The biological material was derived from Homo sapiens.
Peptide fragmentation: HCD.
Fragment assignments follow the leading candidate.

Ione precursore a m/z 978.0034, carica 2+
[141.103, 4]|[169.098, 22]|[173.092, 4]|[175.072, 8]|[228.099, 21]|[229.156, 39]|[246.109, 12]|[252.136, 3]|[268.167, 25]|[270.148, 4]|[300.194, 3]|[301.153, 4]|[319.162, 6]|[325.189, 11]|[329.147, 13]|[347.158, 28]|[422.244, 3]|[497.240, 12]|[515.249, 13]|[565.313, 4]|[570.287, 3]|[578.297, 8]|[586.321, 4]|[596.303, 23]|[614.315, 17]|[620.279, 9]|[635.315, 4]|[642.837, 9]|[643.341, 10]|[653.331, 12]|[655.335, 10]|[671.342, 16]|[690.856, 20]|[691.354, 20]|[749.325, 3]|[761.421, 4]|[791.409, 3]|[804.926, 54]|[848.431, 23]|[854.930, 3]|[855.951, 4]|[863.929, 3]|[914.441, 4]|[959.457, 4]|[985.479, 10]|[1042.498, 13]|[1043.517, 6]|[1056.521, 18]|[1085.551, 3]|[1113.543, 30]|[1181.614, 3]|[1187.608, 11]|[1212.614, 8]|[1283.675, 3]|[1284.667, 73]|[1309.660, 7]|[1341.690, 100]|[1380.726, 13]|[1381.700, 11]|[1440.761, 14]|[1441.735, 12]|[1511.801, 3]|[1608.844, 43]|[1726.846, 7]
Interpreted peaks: 141.10: int PA-CO; 169.10: int PA; 173.09: int AT; 175.07: b2; 228.10: b3-H2O; 229.16: y2; 246.11: b3; 252.14: int GPP; 268.17: int PAV; 270.15: int ATP; 300.19: y3; 319.16: a4; 325.19: int PAVG; 329.15: b4-H2O; 347.16: b4; 422.24: int PAVGP; 497.24: b6-H2O; 515.25: b6; 565.31: y5; 586.32: a7; 596.30: b7-H2O; 614.32: b7; 642.84: y12²⁺; 643.34: a8; 653.33: b8-H2O; 671.34: b8; 791.41: y7; 804.93: y16²⁺; 848.43: y8; 854.93: b18-H2O²⁺; 863.93: b18²⁺; 959.46: y9-H2O; 1187.61: y11; 1284.67: y12; 1341.69: y13; 1440.76: y14; 1511.80: y15; 1608.84: y16; 1726.85: b18
Proposed sequence: SSATPAVGPPLEGPEHQAPL
Chance of being right: 99%
Mass error: +6.5 ppm | Intensity explained: 74% | Bonds covered: 13 of 19 | From protein: POU domain class 2-associating factor 1 (POU2AF1, Q16633) | Residues: 155-174 | Taxon: Homo sapiens | Observed mass: 1953.992 Da